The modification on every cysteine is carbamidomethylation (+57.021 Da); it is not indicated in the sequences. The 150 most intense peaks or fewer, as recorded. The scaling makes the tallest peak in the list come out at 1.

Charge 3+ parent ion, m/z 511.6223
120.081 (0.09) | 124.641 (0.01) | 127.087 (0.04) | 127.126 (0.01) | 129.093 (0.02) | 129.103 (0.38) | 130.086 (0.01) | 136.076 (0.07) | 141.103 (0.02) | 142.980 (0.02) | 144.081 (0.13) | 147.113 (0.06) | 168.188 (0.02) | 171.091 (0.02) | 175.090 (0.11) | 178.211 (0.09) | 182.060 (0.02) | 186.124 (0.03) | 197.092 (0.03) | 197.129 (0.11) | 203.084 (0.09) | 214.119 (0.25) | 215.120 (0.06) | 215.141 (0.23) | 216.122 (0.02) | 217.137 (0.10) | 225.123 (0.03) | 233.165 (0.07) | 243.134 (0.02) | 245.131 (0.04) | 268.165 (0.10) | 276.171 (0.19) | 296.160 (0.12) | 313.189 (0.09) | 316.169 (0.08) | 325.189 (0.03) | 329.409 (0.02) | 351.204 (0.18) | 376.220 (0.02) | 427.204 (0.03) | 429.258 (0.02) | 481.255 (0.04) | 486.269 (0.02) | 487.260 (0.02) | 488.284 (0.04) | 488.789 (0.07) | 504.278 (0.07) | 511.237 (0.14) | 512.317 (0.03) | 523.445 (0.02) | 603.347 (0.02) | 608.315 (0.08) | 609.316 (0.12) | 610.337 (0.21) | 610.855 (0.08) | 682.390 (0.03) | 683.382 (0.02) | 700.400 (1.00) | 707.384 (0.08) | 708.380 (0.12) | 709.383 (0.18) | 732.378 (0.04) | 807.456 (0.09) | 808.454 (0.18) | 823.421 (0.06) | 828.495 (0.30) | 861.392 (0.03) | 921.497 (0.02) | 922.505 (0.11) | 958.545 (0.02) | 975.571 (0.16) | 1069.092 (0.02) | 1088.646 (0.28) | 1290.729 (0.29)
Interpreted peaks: 120.081 imm(F), 129.103 y1-H2O, 130.086 y1-NH3, 147.113 y1, 175.090 internal AM-CO, 197.129 internal PV, 203.084 internal AM, 215.141 a2, 217.137 internal ML-CO, 225.123 b2-H2O, 243.134 b2, 245.131 internal ML, 276.171 internal FK, 296.160 b3-H2O, 316.169 internal LAM, 325.189 internal PVQ, 376.220 y3, 427.204 b4-H2O, 486.269 y4-H2O, 488.284 y8^2, 504.278 y4, 603.347 y5, 682.390 y6-H2O, 700.400 y6, 828.495 y7, 958.545 y8-NH3, 975.571 y8, 1088.646 y9, 1290.729 y11
Candidates, best first:
1. ELAMLFKPVQTQK [confident, 99%]
Backbone bonds with an ion: 9 of 12; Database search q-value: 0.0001; Order not fixed by the main ion series: E1-L2, A3-M4, T11-Q12

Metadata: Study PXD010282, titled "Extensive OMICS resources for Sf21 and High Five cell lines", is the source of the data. Organisms in this study: Spodoptera frugiperda and Trichoplusia ni. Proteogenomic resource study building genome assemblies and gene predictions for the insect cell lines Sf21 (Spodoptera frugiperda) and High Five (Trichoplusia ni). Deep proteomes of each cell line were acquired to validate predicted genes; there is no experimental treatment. Conditions of this sample: strain: High Five; material: cells; extract: tryptic peptides, high pH reversed-phase prefractionated; method: MaxQuant Andromeda peak list, HCD FTMS. The protease here was trypsin. Fragment m/z values are singly charged equivalents where a charge could be assigned, and as recorded otherwise.